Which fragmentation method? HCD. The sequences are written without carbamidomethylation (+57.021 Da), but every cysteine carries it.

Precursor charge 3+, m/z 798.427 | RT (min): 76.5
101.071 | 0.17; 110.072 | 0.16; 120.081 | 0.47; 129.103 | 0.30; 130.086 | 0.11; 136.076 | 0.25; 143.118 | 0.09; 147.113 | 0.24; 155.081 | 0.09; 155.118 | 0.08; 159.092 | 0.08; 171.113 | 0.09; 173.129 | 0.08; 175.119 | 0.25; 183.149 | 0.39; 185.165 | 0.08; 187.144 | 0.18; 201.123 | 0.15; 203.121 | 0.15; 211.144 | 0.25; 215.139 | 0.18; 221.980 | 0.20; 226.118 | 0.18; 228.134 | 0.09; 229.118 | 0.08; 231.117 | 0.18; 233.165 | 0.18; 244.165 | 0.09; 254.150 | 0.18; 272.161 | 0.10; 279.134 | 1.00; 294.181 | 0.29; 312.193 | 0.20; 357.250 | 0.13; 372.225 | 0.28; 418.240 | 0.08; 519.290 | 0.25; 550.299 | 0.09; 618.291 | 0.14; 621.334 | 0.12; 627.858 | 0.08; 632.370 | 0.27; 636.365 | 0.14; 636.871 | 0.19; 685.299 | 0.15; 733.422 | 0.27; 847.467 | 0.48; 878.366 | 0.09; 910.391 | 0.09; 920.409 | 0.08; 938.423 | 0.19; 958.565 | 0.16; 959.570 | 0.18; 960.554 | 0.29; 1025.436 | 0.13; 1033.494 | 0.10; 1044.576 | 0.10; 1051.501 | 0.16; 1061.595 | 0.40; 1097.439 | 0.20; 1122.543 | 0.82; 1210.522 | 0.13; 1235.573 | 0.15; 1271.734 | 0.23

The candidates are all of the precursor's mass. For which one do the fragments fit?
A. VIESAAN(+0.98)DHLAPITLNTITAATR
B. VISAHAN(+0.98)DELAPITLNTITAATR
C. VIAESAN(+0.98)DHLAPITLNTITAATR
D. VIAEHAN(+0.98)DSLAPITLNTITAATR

Best fit: D
Matched b and y ions stand at 13 for A, 13 for B, 13 for C and 15 for D.

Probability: 0.98
Peak annotations: H immonium 110.07, y_1 175.12, a_2 185.17, internal-SLA-18 254.15, internal-SLA 272.16, internal-PIT-18 294.18, internal-PIT 312.19, y_4 418.24, y_5 519.29, b_5 550.30, b_6 621.33, y_12-17^2 627.86, y_6 632.37, y_12^2 636.37, y_12^2 M+1 636.87, y_7 733.42, y_8 847.47, b_9-18 920.41, b_9 938.42, y_9 960.55, b_10-18 1033.49, y_10-17 1044.58, b_10 1051.50, y_10 1061.60, b_11 1122.54, y_12 1271.73